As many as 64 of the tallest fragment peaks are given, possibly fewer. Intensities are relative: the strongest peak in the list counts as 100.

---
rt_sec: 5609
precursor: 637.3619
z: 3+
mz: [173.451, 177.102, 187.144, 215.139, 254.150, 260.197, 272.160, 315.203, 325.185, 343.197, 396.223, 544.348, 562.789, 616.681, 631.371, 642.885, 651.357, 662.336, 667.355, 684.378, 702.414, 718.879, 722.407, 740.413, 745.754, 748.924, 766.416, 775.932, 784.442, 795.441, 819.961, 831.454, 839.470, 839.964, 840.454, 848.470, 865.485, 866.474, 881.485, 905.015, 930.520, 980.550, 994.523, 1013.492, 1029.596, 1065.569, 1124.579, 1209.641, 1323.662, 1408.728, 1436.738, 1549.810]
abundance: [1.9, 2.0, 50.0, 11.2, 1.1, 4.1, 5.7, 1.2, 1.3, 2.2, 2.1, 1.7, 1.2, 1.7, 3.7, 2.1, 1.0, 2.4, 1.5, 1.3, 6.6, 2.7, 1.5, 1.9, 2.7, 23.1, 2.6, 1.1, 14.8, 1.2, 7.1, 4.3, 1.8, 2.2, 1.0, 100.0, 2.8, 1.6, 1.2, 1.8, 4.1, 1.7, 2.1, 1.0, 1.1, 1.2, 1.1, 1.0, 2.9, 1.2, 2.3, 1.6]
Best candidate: TLGAAPDRVVVEASGNIIK - 0.99
Calculated mass: 1909.0633 Da; Backbone bonds with an ion: 14 of 18; From protein: UPF0597 protein ABID13_002835 (ABID13_002835, A0A3E2VS49); Position in protein: 41-59; Protein's organism: Enterocloster citroniae; Precursor neutral mass: 1909.064 Da; Order taken from the database: P6-D7, R8-V9, G15-N16, I18-K19
Peak annotations: 187.144 = y3²⁺ | 215.139 = b2 | 254.150 = b3-H2O | 260.197 = y2 | 272.160 = b3 | 315.203 = a4 | 325.185 = b4-H2O | 343.197 = b4 | 396.223 = b5-H2O | 544.348 = y5 | 631.371 = y6 | 642.885 = y12²⁺ | 702.414 = y7 | 740.413 = y14-NH3²⁺ | 748.924 = y14²⁺ | 775.932 = y15-NH3²⁺ | 784.442 = y15²⁺ | 819.961 = y16²⁺ | 831.454 = y8 | 839.470 = y17-H2O²⁺ | 839.964 = y17-NH3²⁺ | 848.470 = y17²⁺ | 881.485 = b9 | 905.015 = y18²⁺ | 930.520 = y9 | 980.550 = b10 | 1029.596 = y10

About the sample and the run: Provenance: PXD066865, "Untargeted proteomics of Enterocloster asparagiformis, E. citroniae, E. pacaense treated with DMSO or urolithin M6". Sample conditions: material: cell lysate; treatment: vehicle (DMSO); time: 4 h. Digestion was done with trypsin. Instrument | Orbitrap Fusion.